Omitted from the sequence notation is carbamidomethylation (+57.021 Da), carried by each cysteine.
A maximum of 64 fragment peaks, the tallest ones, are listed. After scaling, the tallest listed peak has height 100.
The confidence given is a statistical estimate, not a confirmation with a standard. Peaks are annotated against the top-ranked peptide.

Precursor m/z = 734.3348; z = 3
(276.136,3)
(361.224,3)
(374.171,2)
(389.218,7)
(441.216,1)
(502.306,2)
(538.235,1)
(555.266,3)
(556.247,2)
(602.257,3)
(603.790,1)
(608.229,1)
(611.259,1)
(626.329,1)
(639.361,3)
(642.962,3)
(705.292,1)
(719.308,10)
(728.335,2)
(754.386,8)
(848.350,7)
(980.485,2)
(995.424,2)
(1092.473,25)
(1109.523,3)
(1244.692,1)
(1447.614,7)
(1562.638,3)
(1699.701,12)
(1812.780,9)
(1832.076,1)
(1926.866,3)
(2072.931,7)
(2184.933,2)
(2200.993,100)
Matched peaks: 441.22 -> y3, 556.25 -> y4, 719.31 -> y5, 848.35 -> y6, 995.42 -> y7, 1092.47 -> y8, 611.26 -> y9++, 1447.61 -> y11, 1562.64 -> y12, 1699.70 -> y13, 1812.78 -> y14, 2072.93 -> y16, 276.14 -> b3, 389.22 -> b4, 502.31 -> b5, 639.36 -> b6, 754.39 -> b7, 980.49 -> b9, 1109.52 -> b10, 555.27 -> b10++, 603.79 -> b11++, 538.24 -> y4-H2O, 602.26 -> y9-H2O++, 361.22 -> a4, 728.34 -> precursor-H2O+++, 2200.99 -> precursor, 374.17 -> EPF internal
Match: GAFIIHDPEEPFEYDHER
Certainty: 99%
Alternative assignments: none
Molecular formula: C100H137N25O32
Mass error: -1.6 ppm
Intensity explained: 94%
Backbone bonds with an ion: 13 of 17
Neutral mass: 2199.983 Da
Residues the ladder does not order: G1-A2, P8-E9, H16-R18

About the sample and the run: Origin (species): Saccharomyces cerevisiae. Enzymatic digestion was performed using trypsin. The instrument used was timsTOF Pro.